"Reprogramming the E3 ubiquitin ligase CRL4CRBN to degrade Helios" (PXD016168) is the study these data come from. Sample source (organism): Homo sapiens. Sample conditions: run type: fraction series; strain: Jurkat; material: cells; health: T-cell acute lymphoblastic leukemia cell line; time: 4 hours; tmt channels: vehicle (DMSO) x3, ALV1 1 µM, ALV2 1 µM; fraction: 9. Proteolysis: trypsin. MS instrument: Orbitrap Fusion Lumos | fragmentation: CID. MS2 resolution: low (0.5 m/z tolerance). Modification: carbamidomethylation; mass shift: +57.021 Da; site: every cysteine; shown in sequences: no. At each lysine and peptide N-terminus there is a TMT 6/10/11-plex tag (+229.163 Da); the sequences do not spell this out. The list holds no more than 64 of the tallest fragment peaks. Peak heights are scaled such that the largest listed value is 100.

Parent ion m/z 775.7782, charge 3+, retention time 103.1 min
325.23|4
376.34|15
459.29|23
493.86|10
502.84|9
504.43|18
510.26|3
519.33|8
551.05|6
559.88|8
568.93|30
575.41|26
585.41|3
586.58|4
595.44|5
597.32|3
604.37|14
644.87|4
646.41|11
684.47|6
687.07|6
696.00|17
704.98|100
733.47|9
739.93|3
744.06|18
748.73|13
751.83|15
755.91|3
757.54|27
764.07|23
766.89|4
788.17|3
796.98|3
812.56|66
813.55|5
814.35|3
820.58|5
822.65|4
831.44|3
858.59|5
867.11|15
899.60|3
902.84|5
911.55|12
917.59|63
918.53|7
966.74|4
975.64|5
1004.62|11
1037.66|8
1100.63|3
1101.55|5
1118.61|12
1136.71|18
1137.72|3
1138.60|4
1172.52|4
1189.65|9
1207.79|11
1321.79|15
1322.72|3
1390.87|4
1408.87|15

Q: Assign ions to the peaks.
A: 376.34 [y1 +K]; 504.43 [y2 +Q]; 575.41 [y3 +A]; 646.41 [y4 +A]; 733.47 [y5 +S]; 820.58 [y6 +S]; 917.59 [y7 +P]; 459.29 [y7++]; 1004.62 [y8 +S]; 502.84 [y8++]; 1118.61 [y9 +N]; 559.88 [y9++]; 1189.65 [y10 +A]; 644.87 [y11++ +V]; 757.54 [y13++ +PQ]; 585.41 [b3 +LLE]; 684.47 [b4 +V]; 812.56 [b5 +Q]; 1037.66 [b7 +PQ]; 519.33 [b7++]; 1136.71 [b8 +V]; 568.93 [b8++]; 1207.79 [b9 +A]; 604.37 [b9++]; 1321.79 [b10 +N]; 1408.87 [b11 +S]; 704.98 [b11++]; 796.98 [b13++ +PS]; 911.55 [b16++ +SAA]; 975.64 [b17++ +Q]; 899.60 [y7-H2O]; 1100.63 [y9-H2O]; 1390.87 [b11-H2O]; 696.00 [b11-H2O++]; 788.17 [b13-H2O++]; 867.11 [b15-H2O++]; 966.74 [b17-H2O++]; 813.55 [b5 iso1]; 918.53 [y7 iso1]; 1137.72 [b8 iso1]; 1322.72 [b10 iso1]

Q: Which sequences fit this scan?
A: LLEVQPQVANSPSSAAQK
Certainty: confident, 99%

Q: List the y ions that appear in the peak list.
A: y1, y2, y3, y4, y5, y6, y7, y8, y9, y10, y11 and y13.

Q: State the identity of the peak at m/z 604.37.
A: mz=604.37; ion=b9++; description=the first 9 residues (LLEVQPQVA), charge 2+

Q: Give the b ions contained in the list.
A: b3, b4, b5, b7, b8, b9, b10, b11, b13, b16 and b17.

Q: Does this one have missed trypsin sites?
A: No.